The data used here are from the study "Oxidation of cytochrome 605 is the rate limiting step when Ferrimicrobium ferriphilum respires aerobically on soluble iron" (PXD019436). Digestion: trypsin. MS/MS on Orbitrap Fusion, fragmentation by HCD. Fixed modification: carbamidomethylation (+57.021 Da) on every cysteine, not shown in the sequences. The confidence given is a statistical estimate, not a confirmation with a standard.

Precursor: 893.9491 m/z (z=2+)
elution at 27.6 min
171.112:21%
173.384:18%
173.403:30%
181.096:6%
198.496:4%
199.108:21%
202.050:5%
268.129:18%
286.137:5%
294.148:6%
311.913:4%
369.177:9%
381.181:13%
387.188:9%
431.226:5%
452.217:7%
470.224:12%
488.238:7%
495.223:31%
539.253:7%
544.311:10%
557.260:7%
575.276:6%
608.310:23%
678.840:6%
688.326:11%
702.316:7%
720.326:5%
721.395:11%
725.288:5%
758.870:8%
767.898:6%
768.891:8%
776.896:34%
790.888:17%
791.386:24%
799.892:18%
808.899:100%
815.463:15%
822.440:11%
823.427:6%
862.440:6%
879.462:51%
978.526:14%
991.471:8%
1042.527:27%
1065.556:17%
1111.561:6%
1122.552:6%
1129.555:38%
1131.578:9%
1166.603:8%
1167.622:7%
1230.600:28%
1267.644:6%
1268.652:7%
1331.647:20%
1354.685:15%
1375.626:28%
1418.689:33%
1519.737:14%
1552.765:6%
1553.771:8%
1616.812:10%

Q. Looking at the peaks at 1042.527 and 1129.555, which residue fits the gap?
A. For a gap of 87.028, the match is serine (S), with residue mass 87.032.

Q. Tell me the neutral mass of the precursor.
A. By the relation M = (m/z − 1.00728) × 2, M is 1785.884 Da.

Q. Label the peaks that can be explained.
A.
| m/z | ion |
|---|---|
| 294.148 | y(2) |
| 381.181 | y(3) |
| 495.223 | y(4) |
| 608.310 | y(5) |
| 721.395 | y(6) |
| 822.440 | y(7) |
| 879.462 | y(8) |
| 1042.527 | y(9) |
| 1129.555 | y(10) |
| 1230.600 | y(11) |
| 1331.647 | y(12) |
| 1418.689 | y(13) |
| 1519.737 | y(14) |
| 1616.812 | y(15) |
| 808.899 | y(15)++ |
| 171.112 | b(2) |
| 544.311 | y(5)-CH4SO |
| 815.463 | y(8)-CH4SO |
| 862.440 | y(8)-NH3 |
| 431.226 | y(8)-H2O++ |
| 978.526 | y(9)-CH4SO |
| 1065.556 | y(10)-CH4SO |
| 1111.561 | y(10)-H2O |
| 1166.603 | y(11)-CH4SO |
| 1354.685 | y(13)-CH4SO |
| 776.896 | y(15)-CH4SO++ |
| 799.892 | y(15)-H2O++ |
| 181.096 | int(PT-H2O) |
| 199.108 | int(PT) |
| 268.129 | int(PTS-H2O) |
| 286.137 | int(PTS) |
| 387.188 | int(PTST) |
| 488.238 | int(PTSTT) |

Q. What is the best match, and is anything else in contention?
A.
1. AVPTSTTSYGTIINSM(ox)K 99%

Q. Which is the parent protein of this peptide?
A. Leucine-specific-binding protein (livK, A0A0D8FQH3), residues 221 to 237.

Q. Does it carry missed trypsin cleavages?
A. Missed sites: 0.